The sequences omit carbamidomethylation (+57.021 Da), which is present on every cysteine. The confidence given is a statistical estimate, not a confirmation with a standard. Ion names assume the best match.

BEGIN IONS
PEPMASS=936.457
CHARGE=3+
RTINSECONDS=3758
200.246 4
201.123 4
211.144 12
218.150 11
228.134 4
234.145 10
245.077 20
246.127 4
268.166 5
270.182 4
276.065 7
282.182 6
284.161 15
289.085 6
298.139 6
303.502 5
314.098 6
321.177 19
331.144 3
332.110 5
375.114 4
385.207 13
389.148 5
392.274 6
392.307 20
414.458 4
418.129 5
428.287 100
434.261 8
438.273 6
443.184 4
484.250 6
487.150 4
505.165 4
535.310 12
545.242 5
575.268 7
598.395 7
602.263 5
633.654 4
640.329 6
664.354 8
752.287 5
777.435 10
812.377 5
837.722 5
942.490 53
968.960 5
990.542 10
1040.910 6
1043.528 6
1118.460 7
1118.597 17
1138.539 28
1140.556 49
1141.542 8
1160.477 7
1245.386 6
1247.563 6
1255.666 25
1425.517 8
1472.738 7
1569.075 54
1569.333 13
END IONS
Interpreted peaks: y2 234.145 | y3 321.177 | y4 434.261 | y5 535.310 | y6 664.354 | y7 777.435 | y9 990.542 | y10 1118.597 | y11 1255.666 | y17^2 968.960 | b3 270.182 | b4 385.207 | b5 545.242
Candidates:
  LGVDCLNVGTNDMYHQNVLETLSSK - highly likely
Modifications: only the fixed ones
Calculated mass: 2806.3266 Da
Bond coverage: 13 of 24
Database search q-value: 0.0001
From protein: T-complex protein 1 subunit epsilon (G4VF75)
Position in protein: 494-518

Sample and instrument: Sample from Schistosoma mansoni. Sample conditions: material: esophageal fragment; time: adult, 45 days after mouse infection. Proteolytic enzyme: trypsin.